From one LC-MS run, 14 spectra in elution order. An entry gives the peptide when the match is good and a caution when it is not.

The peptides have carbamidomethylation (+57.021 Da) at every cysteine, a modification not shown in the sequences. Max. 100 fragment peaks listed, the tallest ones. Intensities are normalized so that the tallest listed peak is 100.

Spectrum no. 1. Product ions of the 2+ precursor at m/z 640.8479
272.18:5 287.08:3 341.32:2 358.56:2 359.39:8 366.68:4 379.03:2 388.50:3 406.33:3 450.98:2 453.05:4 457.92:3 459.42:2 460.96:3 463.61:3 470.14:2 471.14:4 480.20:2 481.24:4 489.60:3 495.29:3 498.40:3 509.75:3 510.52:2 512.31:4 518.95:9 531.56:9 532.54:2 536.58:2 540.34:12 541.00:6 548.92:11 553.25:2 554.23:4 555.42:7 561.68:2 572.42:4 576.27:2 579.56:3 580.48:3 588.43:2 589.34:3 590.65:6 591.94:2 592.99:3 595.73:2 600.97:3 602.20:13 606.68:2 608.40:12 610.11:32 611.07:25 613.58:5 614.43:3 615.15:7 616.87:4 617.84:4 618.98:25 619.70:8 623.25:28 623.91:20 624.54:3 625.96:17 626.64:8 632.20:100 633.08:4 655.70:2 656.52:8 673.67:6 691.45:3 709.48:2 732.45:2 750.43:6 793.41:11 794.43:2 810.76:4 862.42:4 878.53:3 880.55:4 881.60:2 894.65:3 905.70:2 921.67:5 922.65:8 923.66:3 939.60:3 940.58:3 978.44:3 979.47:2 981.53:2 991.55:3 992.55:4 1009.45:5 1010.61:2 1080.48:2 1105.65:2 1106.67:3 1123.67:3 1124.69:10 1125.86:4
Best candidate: AITGQHTGRSPR
Match probability: 50%
Close rivals: ALTGQHTGRSPR (prob. 50%)
Neutral mass: 1279.681 Da
Peak identities (top candidate): 272.18 = y2 +PR, 359.39 = y3 +S, 572.42 = y5 +GR, 548.92 = y10^2, 608.40 = b6, 709.48 = b7 +T, 922.65 = b9 +GR, 1106.67 = b11 +SP, 341.32 = y3-H2O, 555.42 = y5-NH3, 656.52 = y6-NH3, 793.41 = y7-NH3, 691.45 = b7-H2O, 991.55 = b10-H2O, 992.55 = b10-NH3, 632.20 = parent-H2O^2, 794.43 = y7-NH3 iso1, 923.66 = b9 iso1

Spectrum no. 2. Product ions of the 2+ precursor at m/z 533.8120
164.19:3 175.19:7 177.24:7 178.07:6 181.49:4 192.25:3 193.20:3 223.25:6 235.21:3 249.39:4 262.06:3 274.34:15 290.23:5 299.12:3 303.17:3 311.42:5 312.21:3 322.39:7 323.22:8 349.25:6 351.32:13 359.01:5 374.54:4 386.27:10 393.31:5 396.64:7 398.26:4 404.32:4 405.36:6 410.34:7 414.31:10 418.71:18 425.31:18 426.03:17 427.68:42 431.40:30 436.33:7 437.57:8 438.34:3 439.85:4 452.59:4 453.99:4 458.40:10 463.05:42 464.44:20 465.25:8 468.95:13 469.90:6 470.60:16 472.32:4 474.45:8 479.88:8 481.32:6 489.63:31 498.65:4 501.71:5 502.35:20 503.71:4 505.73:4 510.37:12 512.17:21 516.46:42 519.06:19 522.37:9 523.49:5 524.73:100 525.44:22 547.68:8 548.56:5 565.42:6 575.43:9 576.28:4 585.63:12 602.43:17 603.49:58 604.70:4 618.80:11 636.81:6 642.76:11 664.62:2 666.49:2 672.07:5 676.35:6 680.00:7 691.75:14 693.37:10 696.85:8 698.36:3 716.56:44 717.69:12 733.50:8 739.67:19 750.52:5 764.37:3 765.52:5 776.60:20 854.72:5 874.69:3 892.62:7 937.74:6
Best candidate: AAAHLTAGAKR
Match probability: 99%
Calculated monoisotopic mass: 1065.6043 Da; Mass error: +4.8 ppm; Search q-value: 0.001; Taxon: Rhizobium leguminosarum; Neutral mass: 1065.609 Da
Peak identities: 175.19 = y1 +R, 431.40 = y4 +GAK, 502.35 = y5 +A, 603.49 = y6 +T, 716.56 = y7 +L, 427.68 = y8^2 +H, 463.05 = y9^2 +A, 351.32 = b4, 464.44 = b5 +L, 565.42 = b6 +T, 693.37 = b8 +AG, 892.62 = b10 +AK, 414.31 = y4-NH3, 489.63 = y10-H2O^2, 874.69 = b10-H2O, 524.73 = parent-H2O^2, 465.25 = b5 iso1, 717.69 = y7 iso1

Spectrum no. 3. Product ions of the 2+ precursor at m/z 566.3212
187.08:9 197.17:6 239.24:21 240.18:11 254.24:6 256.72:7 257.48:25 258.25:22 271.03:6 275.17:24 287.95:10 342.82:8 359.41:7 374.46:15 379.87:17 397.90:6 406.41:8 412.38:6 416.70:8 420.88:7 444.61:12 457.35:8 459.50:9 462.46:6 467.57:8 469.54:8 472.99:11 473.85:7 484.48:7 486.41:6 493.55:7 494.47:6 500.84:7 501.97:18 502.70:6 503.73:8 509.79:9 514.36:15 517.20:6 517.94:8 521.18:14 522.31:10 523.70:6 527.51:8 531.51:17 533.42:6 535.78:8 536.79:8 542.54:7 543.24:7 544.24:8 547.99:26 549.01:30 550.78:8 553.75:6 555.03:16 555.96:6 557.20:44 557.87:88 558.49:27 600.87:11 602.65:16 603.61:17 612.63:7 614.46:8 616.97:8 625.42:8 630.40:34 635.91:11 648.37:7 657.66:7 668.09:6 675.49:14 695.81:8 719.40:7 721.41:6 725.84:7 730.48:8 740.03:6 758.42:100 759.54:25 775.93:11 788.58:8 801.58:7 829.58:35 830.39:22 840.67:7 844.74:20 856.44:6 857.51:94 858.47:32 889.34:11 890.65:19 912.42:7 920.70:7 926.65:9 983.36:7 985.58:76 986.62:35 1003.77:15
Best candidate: MRAATVQVQK
Match probability: 95%
Calculated monoisotopic mass: 1130.6230 Da; Mass error: +4.3 ppm; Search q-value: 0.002; Neutral mass: 1130.628 Da
Peak identities: 275.17 = y2 +QK, 500.84 = y9^2, 630.40 = b6, 758.42 = b7 +Q, 857.51 = b8 +V, 985.58 = b9 +Q, 514.36 = b5-NH3, 730.48 = a7, 557.20 = parent-H2O^2, 759.54 = b7 iso1, 858.47 = b8 iso1, 986.62 = b9 iso1

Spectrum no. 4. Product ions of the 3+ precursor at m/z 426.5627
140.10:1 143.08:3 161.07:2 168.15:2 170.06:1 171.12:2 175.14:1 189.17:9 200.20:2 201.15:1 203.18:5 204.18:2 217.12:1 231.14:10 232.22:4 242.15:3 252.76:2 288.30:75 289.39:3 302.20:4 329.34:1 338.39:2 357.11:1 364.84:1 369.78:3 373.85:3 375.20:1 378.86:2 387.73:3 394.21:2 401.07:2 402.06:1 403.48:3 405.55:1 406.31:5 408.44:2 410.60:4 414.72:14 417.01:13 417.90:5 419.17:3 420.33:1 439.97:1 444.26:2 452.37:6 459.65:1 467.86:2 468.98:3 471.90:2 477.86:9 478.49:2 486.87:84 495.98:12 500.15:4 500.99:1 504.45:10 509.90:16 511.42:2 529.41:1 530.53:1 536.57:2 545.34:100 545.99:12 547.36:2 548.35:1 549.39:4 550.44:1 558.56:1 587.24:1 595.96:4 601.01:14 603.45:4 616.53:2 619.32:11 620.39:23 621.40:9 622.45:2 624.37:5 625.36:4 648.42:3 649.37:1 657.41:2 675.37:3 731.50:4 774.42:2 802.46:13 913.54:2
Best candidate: unassigned
Neutral mass: 1276.666 Da

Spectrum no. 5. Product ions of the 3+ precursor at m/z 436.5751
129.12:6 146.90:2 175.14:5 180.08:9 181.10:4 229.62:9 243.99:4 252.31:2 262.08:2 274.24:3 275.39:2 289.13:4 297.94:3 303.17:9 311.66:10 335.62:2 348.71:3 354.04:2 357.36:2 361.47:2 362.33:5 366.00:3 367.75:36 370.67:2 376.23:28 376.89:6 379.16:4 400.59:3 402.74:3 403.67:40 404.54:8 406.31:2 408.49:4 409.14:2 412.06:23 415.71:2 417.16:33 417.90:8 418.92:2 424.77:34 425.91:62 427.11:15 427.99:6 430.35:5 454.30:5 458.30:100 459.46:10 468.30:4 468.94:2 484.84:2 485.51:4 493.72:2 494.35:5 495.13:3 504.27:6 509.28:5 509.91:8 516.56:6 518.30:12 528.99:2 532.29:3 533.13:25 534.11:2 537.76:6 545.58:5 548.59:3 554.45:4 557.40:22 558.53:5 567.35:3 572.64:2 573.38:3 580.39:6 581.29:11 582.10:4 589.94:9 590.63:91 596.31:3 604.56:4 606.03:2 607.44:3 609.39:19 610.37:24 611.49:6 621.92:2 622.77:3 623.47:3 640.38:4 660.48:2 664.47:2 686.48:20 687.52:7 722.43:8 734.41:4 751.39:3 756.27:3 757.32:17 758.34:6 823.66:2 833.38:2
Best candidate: KDGALHEVPSVR
Match probability: 99%
Calculated monoisotopic mass: 1306.6993 Da; Mass error: +3.1 ppm; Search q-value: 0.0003; Neutral mass: 1306.703 Da
Peak identities: 175.14 = y1 +R, 274.24 = y2 +V, 458.30 = y4 +PS, 229.62 = y4^2, 557.40 = y5 +V, 686.48 = y6 +E, 412.06 = y7^2 +H, 533.13 = y10^2 +GAL, 590.63 = y11^2 +D, 311.66 = b6^2, 751.39 = b7 +E, 376.23 = b7^2, 425.91 = b8^2 +V, 417.16 = b8-H2O^2 or b8-NH3^2, 459.46 = y4 iso1, 558.53 = y5 iso1, 687.52 = y6 iso1

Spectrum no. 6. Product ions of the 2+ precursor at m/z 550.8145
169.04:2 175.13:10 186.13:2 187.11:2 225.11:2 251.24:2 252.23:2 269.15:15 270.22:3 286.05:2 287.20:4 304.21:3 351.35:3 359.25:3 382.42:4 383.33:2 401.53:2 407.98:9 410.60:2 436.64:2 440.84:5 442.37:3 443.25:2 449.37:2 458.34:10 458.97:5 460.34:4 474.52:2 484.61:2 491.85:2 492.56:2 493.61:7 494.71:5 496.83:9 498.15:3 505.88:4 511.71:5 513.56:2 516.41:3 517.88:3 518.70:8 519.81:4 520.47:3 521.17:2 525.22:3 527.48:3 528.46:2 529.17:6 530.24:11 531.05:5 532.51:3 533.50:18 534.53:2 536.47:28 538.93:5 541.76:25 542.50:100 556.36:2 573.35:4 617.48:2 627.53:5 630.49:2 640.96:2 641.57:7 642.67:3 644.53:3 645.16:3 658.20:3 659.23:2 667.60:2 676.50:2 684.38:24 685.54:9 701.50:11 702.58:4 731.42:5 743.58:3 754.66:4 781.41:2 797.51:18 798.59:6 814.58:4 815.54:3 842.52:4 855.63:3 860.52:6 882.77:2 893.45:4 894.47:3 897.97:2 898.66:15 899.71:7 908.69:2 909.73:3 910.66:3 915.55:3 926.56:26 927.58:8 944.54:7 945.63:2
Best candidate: NATIGALRER
Match probability: 99%
Calculated monoisotopic mass: 1099.6098 Da; Mass error: +4.2 ppm; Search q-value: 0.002; Neutral mass: 1099.614 Da
Peak identities: 175.13 = y1 +R, 304.21 = y2 +E, 460.34 = y3 +R, 573.35 = y4 +L, 701.50 = y6 +GA, 814.58 = y7 +I, 407.98 = y7^2, 915.55 = y8 +T, 458.34 = y8^2, 186.13 = b2 +NA, 797.51 = b8, 926.56 = b9 +E, 684.38 = y6-NH3, 169.04 = b2-NH3, 269.15 = b3-H2O, 898.66 = y8-NH3 or a9, 541.76 = parent-H2O^2, 685.54 = y6-NH3 iso1, 702.58 = y6 iso1, 798.59 = b8 iso1, 927.58 = b9 iso1

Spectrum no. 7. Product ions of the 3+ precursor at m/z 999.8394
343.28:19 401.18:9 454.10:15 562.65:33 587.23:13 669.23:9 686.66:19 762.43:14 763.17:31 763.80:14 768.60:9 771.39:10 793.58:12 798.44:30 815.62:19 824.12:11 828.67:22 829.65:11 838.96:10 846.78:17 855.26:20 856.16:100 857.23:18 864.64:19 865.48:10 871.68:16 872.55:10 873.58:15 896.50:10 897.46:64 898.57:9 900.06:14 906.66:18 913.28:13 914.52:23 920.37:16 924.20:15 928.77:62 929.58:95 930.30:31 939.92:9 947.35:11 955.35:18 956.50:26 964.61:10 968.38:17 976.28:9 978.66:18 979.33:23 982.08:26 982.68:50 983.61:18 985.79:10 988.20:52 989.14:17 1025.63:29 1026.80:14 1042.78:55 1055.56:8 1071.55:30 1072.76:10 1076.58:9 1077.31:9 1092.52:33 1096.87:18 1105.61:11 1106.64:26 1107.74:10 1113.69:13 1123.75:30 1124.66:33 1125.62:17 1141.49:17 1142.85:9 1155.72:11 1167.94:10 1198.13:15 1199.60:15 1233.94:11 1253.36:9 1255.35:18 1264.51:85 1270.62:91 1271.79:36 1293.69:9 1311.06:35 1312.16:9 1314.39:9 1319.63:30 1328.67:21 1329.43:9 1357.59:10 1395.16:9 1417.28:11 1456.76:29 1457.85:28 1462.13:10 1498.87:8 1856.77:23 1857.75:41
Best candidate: QRADSQEVKVPTSDADAQAATGGQATAPVK
Match probability: 99%
Calculated monoisotopic mass: 2996.4799 Da; Mass error: +5.5 ppm; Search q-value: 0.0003; Neutral mass: 2996.496 Da
Peak identities: 343.28 = y3 +PVK, 929.58 = y10, 1071.55 = y12 +AA, 1199.60 = y13 +Q, 1270.62 = y14 +A, 1456.76 = y16 +AD, 1856.77 = y20, 928.77 = y20^2, 978.66 = y21^2 +V, 1042.78 = y22^2 +K, 1092.52 = y23^2 +V, 1264.51 = y26^2 +SQE, 1357.59 = y28^2 +AD, 914.52 = b8, 1141.49 = b10 +KV, 864.64 = b16^2, 900.06 = b17^2 +A, 1142.85 = b23^2, 669.23 = b6-NH3, 896.50 = b8-H2O, 897.46 = b8-NH3, 1124.66 = b10-NH3, 1076.58 = b21-H2O^2, 1417.28 = b29-H2O^2, 828.67 = y9 or b25^3, 898.57 = b8-NH3 iso1, 1125.62 = b10-NH3 iso1, 1271.79 = y14 iso1, 1457.85 = y16 iso1

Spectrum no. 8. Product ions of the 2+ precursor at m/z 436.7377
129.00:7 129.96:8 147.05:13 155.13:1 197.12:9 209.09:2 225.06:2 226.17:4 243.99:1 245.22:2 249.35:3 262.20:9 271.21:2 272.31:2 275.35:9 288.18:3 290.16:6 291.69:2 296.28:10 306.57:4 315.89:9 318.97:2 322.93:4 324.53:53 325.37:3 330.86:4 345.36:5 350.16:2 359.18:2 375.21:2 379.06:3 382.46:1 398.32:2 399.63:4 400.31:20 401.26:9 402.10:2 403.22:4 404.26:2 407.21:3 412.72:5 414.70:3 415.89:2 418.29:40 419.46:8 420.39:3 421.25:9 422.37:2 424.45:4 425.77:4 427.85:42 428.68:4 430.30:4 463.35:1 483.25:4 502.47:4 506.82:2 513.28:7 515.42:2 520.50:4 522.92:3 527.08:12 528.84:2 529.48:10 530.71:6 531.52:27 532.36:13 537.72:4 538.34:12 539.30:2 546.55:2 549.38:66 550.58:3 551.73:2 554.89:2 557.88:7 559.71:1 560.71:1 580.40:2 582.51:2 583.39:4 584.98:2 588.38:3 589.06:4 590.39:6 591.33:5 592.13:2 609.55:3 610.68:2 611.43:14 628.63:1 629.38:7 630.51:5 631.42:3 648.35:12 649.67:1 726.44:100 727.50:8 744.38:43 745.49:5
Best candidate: (pyro)-QLVMRDK
Match probability: 70%
Neutral mass: 871.461 Da
Peak identities: 147.05 = y1 +K, 262.20 = y2 +D, 418.29 = y3 +R, 549.38 = y4 +M, 275.35 = y4^2, 648.35 = y5 +V, 611.43 = b5, 726.44 = b6 +D, 400.31 = y3-H2O, 315.89 = y5-H2O^2, 197.12 = a2, 296.28 = a3, 427.85 = parent-H2O^2, 419.46 = y3 iso1, 727.50 = b6 iso1

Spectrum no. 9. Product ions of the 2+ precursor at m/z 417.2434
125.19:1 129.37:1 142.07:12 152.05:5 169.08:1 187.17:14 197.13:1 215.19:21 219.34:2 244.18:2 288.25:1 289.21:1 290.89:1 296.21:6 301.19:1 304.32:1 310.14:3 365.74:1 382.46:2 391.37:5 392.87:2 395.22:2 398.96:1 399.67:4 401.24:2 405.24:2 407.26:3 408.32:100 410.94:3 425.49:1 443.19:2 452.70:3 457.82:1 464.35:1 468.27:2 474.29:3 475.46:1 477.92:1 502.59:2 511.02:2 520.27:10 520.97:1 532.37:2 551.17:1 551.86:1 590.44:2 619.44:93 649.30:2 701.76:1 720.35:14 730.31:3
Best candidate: LTVEFPK
Match probability: 99%
Calculated monoisotopic mass: 832.4695 Da; Mass error: +3.3 ppm; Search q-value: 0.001; Taxon: Rhizobium leguminosarum; Neutral mass: 832.472 Da
Peak identities: 391.37 = y3 +FPK, 520.27 = y4 +E, 619.44 = y5 +V, 310.14 = y5^2, 720.35 = y6 +T, 215.19 = b2 +LT, 443.19 = b4 +VE, 296.21 = b3-H2O, 187.17 = a2, 408.32 = parent-H2O^2

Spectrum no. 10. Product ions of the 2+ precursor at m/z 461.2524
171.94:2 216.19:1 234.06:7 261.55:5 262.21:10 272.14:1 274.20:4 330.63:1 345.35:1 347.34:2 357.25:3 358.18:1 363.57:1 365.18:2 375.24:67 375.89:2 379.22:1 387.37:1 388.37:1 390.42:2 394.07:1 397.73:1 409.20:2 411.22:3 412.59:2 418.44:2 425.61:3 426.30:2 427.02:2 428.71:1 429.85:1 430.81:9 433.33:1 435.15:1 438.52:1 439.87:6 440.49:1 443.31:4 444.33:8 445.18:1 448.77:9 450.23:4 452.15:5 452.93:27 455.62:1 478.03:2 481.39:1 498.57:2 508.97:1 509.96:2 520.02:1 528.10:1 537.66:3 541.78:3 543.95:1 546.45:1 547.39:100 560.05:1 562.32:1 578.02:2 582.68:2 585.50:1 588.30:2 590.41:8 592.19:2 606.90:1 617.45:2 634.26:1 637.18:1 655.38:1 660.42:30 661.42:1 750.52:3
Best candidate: NFIPFAGR
Match probability: 85%
Calculated monoisotopic mass: 920.4868 Da; Mass error: +3.7 ppm; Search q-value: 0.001; Taxon: Phaseolus vulgaris; Neutral mass: 920.490 Da
Peak identities: 450.23 = y4, 547.39 = y5 +P, 274.20 = y5^2, 660.42 = y6 +I, 262.21 = b2 +NF, 375.24 = b3 +I, 357.25 = b3-H2O, 234.06 = a2, 444.33 = a4, 661.42 = y6 iso1

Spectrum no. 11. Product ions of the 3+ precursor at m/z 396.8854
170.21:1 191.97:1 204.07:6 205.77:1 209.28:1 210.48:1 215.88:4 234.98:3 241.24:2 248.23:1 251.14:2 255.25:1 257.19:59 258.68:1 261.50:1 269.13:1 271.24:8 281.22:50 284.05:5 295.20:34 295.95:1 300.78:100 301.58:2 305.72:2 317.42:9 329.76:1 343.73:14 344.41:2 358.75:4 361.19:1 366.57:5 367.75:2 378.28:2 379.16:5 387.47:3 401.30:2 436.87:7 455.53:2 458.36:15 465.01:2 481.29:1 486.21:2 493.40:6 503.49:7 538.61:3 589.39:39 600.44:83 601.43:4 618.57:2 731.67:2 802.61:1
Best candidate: LRGMMPWIGK
Match probability: 95%
Calculated monoisotopic mass: 1187.6307 Da; Mass error: +3.0 ppm; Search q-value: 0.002; Taxon: Rhizobium leguminosarum; Neutral mass: 1187.634 Da
Peak identities: 204.07 = y2 +GK, 317.42 = y3 +I, 503.49 = y4 +W, 600.44 = y5 +P, 300.78 = y5^2, 366.57 = y6^2 +M, 538.61 = y9^2 +RGM, 458.36 = b4, 589.39 = b5 +M, 295.20 = b5^2, 343.73 = b6^2 +P, 436.87 = b7^2 +W, 493.40 = b8^2 +I, 601.43 = y5 iso1

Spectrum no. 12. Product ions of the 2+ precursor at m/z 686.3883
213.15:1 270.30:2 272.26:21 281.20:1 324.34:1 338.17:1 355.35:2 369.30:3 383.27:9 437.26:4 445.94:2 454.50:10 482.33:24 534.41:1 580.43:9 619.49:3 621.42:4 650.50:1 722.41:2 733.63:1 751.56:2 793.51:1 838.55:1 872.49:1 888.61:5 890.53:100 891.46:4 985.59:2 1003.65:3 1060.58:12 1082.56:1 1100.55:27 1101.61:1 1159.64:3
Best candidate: VLVGLPATSFDPR
Match probability: 99%
Calculated monoisotopic mass: 1370.7558 Da; Mass error: +4.6 ppm; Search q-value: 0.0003; Neutral mass: 1370.762 Da
Peak identities: 272.26 = y2 +PR, 534.41 = y4 +FD, 621.42 = y5 +S, 722.41 = y6 +T, 890.53 = y8 +PA, 445.94 = y8^2, 1003.65 = y9 +L, 1060.58 = y10 +G, 1159.64 = y11 +V, 580.43 = y11^2, 369.30 = b4, 482.33 = b5 +L, 650.50 = b7 +PA, 751.56 = b8 +T, 838.55 = b9 +S, 1100.55 = b11 +FD, 872.49 = y8-H2O, 454.50 = a5, 891.46 = y8 iso1, 1101.61 = b11 iso1

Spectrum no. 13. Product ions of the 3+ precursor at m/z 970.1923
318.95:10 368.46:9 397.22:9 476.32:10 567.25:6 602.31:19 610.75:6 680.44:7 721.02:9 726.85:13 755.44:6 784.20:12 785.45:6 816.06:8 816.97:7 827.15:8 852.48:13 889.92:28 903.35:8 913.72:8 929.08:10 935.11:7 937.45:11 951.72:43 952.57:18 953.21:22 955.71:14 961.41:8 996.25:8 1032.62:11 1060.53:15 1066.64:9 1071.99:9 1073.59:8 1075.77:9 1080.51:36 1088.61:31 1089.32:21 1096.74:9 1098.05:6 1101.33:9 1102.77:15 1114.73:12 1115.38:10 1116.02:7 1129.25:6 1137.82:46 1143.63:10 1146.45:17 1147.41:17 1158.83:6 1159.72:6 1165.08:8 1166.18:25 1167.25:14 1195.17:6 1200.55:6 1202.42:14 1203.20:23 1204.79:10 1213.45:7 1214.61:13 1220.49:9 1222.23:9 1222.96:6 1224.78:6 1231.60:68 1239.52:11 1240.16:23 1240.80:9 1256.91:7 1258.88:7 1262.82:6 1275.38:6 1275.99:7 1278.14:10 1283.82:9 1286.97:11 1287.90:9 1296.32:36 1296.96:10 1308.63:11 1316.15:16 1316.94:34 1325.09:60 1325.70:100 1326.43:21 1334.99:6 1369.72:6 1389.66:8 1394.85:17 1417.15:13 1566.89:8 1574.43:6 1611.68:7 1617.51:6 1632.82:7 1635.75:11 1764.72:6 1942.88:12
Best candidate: NGFEGLDGELVFNKNPLLVSYVKDLK
Match probability: 99%
Calculated monoisotopic mass: 2907.5382 Da; Mass error: +5.8 ppm; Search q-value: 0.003; Neutral mass: 2907.555 Da
Peak identities: 602.31 = y5, 852.48 = y7 +SY, 951.72 = y8 +V, 476.32 = y8^2, 816.06 = y14^2, 889.92 = y15^2 +F, 1060.53 = y18^2 +ELV, 1088.61 = y19^2 +G, 1146.45 = y20^2 +D, 1231.60 = y22^2 +GL, 1369.72 = y24^2 +FE, 318.95 = b3 +NGF, 1032.62 = b10, 1325.09 = b24^2, 1256.91 = y11-H2O, 1222.23 = y22-H2O^2, 1258.88 = b23-H2O^2, 1316.15 = b24-H2O^2, 952.57 = y8 iso1

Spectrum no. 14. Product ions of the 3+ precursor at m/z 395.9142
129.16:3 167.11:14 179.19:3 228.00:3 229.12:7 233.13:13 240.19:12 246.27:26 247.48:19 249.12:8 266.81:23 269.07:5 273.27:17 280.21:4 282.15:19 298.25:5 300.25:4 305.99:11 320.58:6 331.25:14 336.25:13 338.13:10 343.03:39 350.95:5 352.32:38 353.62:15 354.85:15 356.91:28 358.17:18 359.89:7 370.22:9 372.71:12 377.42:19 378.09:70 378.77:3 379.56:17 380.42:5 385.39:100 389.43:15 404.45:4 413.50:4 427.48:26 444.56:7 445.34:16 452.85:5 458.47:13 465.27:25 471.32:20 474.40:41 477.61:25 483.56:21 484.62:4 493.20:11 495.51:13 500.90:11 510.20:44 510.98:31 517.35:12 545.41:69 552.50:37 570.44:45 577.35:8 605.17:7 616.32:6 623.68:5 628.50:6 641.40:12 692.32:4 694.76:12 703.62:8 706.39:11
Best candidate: KVAALSAAIDVK
Match probability: 90%
Calculated monoisotopic mass: 1184.7129 Da; Mass error: +6.6 ppm; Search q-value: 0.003; Neutral mass: 1184.721 Da
Peak identities: 246.27 = y2 +VK, 474.40 = y4 +ID, 545.41 = y5 +A, 273.27 = y5^2, 703.62 = y7 +SA, 352.32 = y7^2, 444.56 = y9^2 +AL, 370.22 = b4, 570.44 = b6 +LS, 641.40 = b7 +A, 356.91 = b8^2 +A, 413.50 = b9^2 +I, 129.16 = y1-H2O

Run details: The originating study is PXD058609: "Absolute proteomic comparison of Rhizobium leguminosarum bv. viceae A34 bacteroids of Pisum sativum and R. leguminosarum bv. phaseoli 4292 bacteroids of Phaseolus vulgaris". Bacteroids purified from nodules, proteins acetone-precipitated, reduced, alkylated, digested with trypsin/Lys-C, spiked with Hi3 Phos B standard; nanoACQUITY UPLC 100 min gradient, LTQ-Orbitrap. Sample conditions: material: root nodule bacteroids. Protease for the digest: trypsin. Instrument used: LTQ Orbitrap. Fragmentation used: CID. Fragments were measured at unit resolution, so match them within 0.5 m/z.